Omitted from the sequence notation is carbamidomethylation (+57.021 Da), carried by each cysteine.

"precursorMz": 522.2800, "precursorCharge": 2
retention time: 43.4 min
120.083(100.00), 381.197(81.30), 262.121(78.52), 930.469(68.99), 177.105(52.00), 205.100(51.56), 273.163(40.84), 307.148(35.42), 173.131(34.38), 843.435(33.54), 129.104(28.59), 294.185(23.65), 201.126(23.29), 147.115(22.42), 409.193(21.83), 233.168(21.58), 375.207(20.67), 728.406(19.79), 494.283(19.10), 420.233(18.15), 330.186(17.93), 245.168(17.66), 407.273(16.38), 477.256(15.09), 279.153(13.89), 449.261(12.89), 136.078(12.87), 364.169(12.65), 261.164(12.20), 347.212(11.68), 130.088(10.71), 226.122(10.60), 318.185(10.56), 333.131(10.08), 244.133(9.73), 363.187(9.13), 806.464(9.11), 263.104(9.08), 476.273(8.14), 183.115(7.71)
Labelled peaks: 147.115 y1 +K | 294.185 y2 +F | 407.273 y3 +L | 728.406 y6 +GTY | 843.435 y7 +D | 930.469 y8 +S | 201.126 b2 +IS | 129.104 y1-H2O | 130.088 y1-NH3 | 183.115 b2-H2O | 173.131 a2 | 120.083 imm. F | 136.078 imm. Y
Potential peptides:
1) ISDGTYLFK | 0.99
PTMs: none | Elemental formula: C49H74N10O15 | Error: +11.4 ppm | Explained intensity: 39% | Cleavages seen: 6 of 8 | Order not shown by the fragments: G4-Y6

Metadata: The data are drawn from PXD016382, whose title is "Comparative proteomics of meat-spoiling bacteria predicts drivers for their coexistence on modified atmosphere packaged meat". Recorded for this sample: material: bacterial cells; medium: meat simulation medium; time: exponential growth phase. The sample was digested using trypsin. The measurements used Q Exactive HF-X as the mass spectrometer and HCD for fragmentation.